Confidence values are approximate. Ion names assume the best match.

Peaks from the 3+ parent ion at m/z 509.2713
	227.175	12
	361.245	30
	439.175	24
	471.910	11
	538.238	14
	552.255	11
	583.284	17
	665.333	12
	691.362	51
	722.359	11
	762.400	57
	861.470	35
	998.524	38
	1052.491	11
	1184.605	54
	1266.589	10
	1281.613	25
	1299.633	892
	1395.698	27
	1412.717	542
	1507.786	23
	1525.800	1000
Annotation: 361.245 (y2+ +K[+86.0368]K), 691.362 (y5+ +NTD), 762.400 (y6+ +A), 861.470 (y7+ +V), 998.524 (y8+ +H), 1184.605 (y9+ +W), 1299.633 (y10+ +D), 1412.717 (y11+ +L), 227.175 (b2+ +IL), 665.333 (b5+ +DWH), 583.284 (b10++), 1281.613 (y10-H2O+), 1395.698 (y11-NH3+), 1525.800 (p+), 439.175 (DWH internal), 538.238 (DWHV internal), 552.255 (LDWH internal)
Top hit: ILDWHVANTDK[+86.0368]K
ID confidence: fairly high
Molecular formula: C69H108N18O21
Theoretical neutral mass: 1524.7936 Da
Matched intensity: 98%
Cleavages seen: 8 of 11
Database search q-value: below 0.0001
Species: Mus musculus
Observed mass: 1524.792 Da
Stretches of unproven order: N8-D10, K11-K12

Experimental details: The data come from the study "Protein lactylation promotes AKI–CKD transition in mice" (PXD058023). Species of origin: Mus musculus. The sample: material: kidney. Enzyme used for proteolysis: trypsin. The instrument in this experiment was timsTOF Pro. Processing: isotope clusters collapsed and converted to charge 1; other peaks left as measured.